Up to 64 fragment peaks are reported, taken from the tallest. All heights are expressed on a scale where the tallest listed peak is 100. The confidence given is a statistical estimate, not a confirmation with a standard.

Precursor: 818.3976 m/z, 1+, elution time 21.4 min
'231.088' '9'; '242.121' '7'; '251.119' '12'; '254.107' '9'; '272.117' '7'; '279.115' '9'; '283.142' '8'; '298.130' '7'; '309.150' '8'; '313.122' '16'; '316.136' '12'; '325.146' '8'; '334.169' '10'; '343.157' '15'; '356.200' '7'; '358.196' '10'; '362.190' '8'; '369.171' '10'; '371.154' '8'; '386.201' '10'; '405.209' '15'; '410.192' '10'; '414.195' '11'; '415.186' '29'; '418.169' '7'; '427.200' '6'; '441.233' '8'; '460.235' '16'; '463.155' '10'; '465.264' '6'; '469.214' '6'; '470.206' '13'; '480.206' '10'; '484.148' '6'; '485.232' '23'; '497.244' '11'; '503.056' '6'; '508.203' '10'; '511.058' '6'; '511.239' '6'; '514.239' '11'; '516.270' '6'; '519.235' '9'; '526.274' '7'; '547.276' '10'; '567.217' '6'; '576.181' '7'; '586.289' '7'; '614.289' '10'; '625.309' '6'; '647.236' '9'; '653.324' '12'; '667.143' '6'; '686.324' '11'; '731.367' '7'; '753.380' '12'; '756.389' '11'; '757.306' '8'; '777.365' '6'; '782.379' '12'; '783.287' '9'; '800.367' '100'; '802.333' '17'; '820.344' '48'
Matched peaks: 272.117 (b3); 325.146 (b4-H2O); 334.169 (y3); 343.157 (b4); 386.201 (a5); 405.209 (y4); 414.195 (b5); 485.232 (b6); 547.276 (y6); 653.324 (b8); 800.367 (p-H2O)
First choice: AEAAAAPAF
Estimated confidence: 0.99
Alternatives: -
Calculated monoisotopic mass: 817.3970 Da; Precursor error: -8.2 ppm; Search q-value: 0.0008; Source protein: Chondroitin sulfate glucuronyltransferase (CHPF2, Q9P2E5); Neutral mass: 817.390 Da; Order taken from the database: A1-A3, P7-A8

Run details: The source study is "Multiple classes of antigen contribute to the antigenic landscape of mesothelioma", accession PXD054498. The sample comes from Homo sapiens. Recorded for this sample: material: pleural effusion cells; clinical group: epithelioid malignant pleural mesothelioma; extract: HLA class I peptides (W6/32 immunoprecipitation). Undigested sample; no protease applied. Acquisition was done on Bruker Daltonics timsTOF series.